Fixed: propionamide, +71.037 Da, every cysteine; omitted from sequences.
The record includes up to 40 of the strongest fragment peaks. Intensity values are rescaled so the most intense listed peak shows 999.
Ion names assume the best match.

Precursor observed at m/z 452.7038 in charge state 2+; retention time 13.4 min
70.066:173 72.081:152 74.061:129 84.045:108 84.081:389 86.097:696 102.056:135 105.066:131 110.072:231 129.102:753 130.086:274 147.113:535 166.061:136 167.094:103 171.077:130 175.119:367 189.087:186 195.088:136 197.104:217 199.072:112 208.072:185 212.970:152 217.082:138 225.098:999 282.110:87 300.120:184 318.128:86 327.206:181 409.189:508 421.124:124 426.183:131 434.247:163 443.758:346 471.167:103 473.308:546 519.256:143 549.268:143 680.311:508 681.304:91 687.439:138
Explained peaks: 147.113 y1, 434.247 y3, 549.268 y4, 680.311 y5, 409.189 y6++, 225.098 b2, 471.167 b4, 129.102 y1-H2O, 130.086 y1-NH3, 197.104 a2, 421.124 MDC internal, 84.081 imm. K-NH3, 86.097 imm. L/I, 110.072 imm. H
Top hit: SHMDCIK
Confidence in the match: 99%
Mods: only the fixed ones; Calculated mass: 903.3943 Da; Precursor mass error: -1.3 ppm; Matched intensity: 56%; Bonds covered: 5 of 6; Source protein: Serotransferrin (TF, Q29443); Position in protein: 62-68; Protein's organism: Bos taurus; Peptide ends: one end was not made by the enzyme

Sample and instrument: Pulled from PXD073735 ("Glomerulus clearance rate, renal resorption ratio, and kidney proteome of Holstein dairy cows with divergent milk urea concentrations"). The sample derives from Bos taurus. The sample: strain: German Holstein; material: kidney cortex and medulla; medium: total mixed ration, 15% crude protein. Digestion enzyme: trypsin. What were the spectra measured on? Q Exactive HF.